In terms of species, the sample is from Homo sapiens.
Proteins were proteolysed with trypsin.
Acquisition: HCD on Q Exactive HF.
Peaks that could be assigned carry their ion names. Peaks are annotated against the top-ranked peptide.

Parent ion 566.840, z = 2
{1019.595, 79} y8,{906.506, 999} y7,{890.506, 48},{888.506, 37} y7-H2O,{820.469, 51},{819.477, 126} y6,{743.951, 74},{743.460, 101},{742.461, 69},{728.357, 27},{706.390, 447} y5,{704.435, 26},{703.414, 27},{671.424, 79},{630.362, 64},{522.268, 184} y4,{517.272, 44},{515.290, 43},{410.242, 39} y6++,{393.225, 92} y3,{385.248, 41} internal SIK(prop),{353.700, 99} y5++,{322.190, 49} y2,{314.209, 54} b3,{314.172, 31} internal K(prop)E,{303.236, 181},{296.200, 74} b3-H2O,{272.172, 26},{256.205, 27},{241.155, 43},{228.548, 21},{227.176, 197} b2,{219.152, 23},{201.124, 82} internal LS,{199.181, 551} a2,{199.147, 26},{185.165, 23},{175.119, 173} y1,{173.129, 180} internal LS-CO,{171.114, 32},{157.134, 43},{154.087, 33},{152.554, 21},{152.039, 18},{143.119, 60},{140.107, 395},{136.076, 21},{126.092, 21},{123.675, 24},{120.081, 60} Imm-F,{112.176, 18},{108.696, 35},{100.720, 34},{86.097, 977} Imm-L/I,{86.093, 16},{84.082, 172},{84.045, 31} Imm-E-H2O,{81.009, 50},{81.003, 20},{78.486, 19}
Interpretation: LLSIK(prop)EAFR [high]
PTMs: propionylation on K5; Theoretical neutral mass: 1131.6652 Da; Backbone bonds with an ion: 8 of 8; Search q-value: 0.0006; Protein match: Condensin complex subunit 3 (NCAPG, Q9BPX3); Location: 7-15; Organism: Homo sapiens; Stretches of unproven order: none